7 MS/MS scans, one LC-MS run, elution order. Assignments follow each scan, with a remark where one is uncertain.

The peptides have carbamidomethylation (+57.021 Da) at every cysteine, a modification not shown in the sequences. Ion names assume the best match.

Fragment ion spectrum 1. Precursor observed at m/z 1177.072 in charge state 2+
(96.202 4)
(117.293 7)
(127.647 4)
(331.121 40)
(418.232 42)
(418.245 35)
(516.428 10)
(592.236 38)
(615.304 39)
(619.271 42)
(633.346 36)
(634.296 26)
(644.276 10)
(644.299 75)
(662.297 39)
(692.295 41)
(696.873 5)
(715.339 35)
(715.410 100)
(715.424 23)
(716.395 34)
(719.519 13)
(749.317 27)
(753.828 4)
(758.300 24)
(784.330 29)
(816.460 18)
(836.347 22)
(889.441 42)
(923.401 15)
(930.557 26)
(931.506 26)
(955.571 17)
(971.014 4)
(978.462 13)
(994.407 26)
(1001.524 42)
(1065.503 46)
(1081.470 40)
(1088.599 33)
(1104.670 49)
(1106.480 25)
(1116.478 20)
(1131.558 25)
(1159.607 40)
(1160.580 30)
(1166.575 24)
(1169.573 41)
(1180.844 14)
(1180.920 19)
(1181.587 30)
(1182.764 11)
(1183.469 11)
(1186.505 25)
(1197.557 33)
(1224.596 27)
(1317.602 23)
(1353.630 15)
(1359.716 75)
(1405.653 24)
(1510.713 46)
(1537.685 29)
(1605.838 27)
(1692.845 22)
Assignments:
y4: 418.245
b7-H2O: 644.299
b7: 662.297
y7: 715.410
b8: 749.317
y8: 816.460
b9: 836.347
b10: 923.401
y10: 1001.524
b12: 1081.470
y12: 1159.607
y14: 1359.716
b16-H2O: 1405.653
b17: 1537.685
What it could be: {"AESSSSISSSASLSAANTPTVGVSR": "high"}
Mods: none | Calculated mass: 2352.1405 Da | Bond coverage: 11 of 24 | Order not fixed by the main ion series: A1-I7, S14-A15, A16-N17, P19-V21, G22-R25

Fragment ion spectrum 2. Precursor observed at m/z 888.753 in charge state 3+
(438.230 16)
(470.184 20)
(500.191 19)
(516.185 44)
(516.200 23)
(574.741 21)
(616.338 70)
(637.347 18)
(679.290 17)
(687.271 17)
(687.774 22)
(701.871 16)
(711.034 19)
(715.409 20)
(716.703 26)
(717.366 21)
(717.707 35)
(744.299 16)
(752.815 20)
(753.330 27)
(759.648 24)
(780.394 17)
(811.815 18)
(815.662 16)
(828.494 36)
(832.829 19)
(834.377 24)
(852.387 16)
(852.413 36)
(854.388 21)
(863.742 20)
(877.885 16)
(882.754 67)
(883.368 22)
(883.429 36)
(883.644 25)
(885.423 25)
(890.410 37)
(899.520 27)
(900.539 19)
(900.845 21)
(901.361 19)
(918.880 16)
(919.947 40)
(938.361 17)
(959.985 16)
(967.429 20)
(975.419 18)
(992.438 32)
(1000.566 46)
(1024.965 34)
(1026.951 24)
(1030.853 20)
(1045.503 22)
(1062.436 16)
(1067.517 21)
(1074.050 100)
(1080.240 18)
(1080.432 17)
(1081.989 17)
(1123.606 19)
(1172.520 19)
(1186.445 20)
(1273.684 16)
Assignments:
b11^2+: 574.741
y5: 616.338
y11^2+: 637.347
b13-H2O^2+: 687.271
b13-NH3^2+: 687.774
y6: 715.409
b14-NH3^2+: 744.299
b14^2+: 752.815
y7: 828.494
b15^2+: 832.829
prec-H2O^3+: 882.754
b16^2+: 883.368
y8: 899.520
b17^2+: 918.880
b18^2+: 975.419
y9: 1000.566
b19^2+: 1024.965
b20^2+: 1081.989
y11: 1273.684
What it could be: {"EKDGETSGSQEDQLCTALVNQLNK": "high"}
Mods: only the fixed ones | Calculated mass: 2663.2345 Da | Bond coverage: 9 of 23 | Order not fixed by the main ion series: E1-E11, D12-Q13, Q21-K24

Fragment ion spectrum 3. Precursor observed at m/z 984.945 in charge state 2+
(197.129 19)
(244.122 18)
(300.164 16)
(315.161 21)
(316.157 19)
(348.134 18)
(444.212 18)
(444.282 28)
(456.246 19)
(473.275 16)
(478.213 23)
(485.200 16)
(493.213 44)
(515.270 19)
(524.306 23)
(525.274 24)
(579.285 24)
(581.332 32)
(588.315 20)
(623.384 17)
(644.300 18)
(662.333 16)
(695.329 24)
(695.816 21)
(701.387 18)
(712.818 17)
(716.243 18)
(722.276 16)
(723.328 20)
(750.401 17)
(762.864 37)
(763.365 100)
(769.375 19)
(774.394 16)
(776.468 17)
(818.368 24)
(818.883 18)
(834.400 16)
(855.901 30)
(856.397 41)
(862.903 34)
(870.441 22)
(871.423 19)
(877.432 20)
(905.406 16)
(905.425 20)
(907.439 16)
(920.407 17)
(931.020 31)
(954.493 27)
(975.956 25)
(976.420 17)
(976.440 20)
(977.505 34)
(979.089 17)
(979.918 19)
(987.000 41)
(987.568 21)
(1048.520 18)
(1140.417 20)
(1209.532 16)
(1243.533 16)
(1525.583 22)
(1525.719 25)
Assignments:
y4: 444.282
b4: 493.213
y5: 581.332
y12^2+: 695.329
prec-NH3^2+: 976.420
b13: 1525.583
What it could be: {"MDVFSQNMFCAGHPSLK": "high"}
Mods: only the fixed ones | Calculated mass: 1967.8692 Da | Bond coverage: 4 of 16 | Order not fixed by the main ion series: M1-F4, Q6-G12, P14-K17

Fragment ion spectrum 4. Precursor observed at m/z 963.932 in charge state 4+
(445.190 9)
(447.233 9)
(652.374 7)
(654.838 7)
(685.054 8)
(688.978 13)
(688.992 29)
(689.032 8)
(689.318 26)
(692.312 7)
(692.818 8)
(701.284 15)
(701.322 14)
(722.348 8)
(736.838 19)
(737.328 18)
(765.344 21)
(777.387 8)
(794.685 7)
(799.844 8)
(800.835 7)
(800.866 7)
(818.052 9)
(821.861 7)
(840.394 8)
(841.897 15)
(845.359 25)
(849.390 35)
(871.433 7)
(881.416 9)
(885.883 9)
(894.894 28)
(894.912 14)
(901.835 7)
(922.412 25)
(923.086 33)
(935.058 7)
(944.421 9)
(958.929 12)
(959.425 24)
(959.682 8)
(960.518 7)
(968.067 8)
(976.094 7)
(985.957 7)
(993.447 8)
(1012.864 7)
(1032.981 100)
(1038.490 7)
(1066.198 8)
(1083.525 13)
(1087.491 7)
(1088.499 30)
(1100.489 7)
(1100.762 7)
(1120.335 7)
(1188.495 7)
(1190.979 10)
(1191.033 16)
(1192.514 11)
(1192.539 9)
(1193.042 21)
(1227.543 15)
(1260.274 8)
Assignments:
b4: 447.233
y18^3+: 688.992
b12-H2O^2+: 692.312
b12-H2O^2+ isotope: 692.818
b12^2+: 701.322
b13^2+: 736.838
b14^2+: 765.344
y22^3+: 818.052
b15^2+: 845.359
b16-H2O^2+: 885.883
b16^2+: 894.894
y25^3+: 922.412
prec-H2O^4+: 959.425
prec-NH3^4+: 959.682
y18^2+: 1032.981
b9: 1088.499
y21^2+: 1191.033
What it could be: {"AVEFHEDLFPDTAGCVPATDPHSWWAGDNQQVQK": "low"}

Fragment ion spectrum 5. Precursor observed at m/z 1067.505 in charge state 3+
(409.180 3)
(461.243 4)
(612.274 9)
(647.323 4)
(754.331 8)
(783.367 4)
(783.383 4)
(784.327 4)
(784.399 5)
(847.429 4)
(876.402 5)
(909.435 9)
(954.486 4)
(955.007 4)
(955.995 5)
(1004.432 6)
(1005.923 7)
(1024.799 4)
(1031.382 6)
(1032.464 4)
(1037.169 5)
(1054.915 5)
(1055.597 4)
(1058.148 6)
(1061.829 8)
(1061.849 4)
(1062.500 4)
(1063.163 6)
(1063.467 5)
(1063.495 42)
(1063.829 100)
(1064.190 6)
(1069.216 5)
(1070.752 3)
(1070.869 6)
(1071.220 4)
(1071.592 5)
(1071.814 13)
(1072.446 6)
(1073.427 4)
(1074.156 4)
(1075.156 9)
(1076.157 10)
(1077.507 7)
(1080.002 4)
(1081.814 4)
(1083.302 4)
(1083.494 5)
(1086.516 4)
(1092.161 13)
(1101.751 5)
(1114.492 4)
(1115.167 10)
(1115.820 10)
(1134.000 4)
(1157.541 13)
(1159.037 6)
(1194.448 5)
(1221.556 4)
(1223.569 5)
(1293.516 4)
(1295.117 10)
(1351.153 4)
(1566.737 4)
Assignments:
b5: 612.274
b13^2+: 754.331
y14^2+: 783.383
b7: 784.327
y15^2+: 847.429
y17^2+: 954.486
b17^2+: 1004.432
b9: 1031.382
prec-NH3^3+: 1061.829
b10: 1194.448
b11: 1293.516
y23^2+: 1295.117
What it could be: {"[-17.0265]-QYTVHGDCSYVLTKPCDSSAFTVLAELR": "high"}
Mods: cyclisation to pyroglutamate on the N-terminus | Calculated mass: 3199.4954 Da | Bond coverage: 8 of 27 | Order not fixed by the main ion series: Q1-H5, G6-D7, C8-S9, L12-T13, P15-D17, S18-R28

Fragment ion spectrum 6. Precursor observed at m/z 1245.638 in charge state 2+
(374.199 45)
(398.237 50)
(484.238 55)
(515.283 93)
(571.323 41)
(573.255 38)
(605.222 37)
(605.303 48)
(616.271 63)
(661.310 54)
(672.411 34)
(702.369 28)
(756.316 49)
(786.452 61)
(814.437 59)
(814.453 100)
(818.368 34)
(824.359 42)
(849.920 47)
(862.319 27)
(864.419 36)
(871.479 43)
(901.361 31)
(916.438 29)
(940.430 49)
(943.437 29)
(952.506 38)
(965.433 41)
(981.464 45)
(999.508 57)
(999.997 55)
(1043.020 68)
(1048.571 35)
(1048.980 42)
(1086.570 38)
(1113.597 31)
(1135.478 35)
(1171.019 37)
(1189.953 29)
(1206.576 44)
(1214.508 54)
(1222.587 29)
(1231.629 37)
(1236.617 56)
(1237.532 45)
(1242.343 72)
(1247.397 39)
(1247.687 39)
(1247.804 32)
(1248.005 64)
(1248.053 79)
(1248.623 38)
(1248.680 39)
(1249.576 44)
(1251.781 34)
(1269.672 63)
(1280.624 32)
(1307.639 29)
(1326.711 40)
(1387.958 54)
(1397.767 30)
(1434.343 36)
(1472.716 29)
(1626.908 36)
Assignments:
b5: 515.283
a7: 786.452
b7: 814.453
y6: 824.359
b8: 871.479
prec-H2O^2+: 1236.617
b12: 1269.672
b13: 1326.711
What it could be: {"KGSELWLGVDALGLNIYEQNDR": "high"}
Mods: none | Calculated mass: 2489.2551 Da | Bond coverage: 6 of 21 | Order not fixed by the main ion series: K1-L5, W6-L7, V9-L12, L14-I16, Y17-R22

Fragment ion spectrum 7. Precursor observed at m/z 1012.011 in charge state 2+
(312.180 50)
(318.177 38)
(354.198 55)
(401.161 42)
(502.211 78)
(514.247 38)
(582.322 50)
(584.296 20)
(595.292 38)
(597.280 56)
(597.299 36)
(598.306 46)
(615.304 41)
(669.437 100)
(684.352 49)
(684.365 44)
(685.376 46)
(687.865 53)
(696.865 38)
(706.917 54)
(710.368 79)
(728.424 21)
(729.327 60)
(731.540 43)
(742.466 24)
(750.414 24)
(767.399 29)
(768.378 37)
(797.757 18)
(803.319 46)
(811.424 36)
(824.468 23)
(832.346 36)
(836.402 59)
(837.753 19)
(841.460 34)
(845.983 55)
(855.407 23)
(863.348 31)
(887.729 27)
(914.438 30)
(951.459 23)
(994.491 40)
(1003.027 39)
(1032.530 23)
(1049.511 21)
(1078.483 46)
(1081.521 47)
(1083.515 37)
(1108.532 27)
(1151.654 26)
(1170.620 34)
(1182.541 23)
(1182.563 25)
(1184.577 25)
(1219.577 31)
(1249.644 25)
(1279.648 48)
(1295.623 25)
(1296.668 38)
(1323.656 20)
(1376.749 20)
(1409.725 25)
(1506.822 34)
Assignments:
b4: 401.161
b5: 514.247
b6-H2O: 597.280
b6: 615.304
b7-H2O: 710.368
b8: 841.460
prec-H2O^2+: 1003.027
y9: 1081.521
b11: 1170.620
y10: 1182.563
y11: 1295.623
What it could be: {"GDDILTILTEVNYEVSNK": "high"}
Mods: none | Calculated mass: 2022.0157 Da | Bond coverage: 7 of 17 | Order not fixed by the main ion series: G1-I4, E10-V11, N12-K18

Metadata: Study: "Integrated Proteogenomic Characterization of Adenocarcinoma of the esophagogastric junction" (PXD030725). The biological source of the sample is Homo sapiens. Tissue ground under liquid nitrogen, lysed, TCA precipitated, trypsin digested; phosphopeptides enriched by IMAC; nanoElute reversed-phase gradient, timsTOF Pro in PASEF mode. Proteins were proteolysed with trypsin.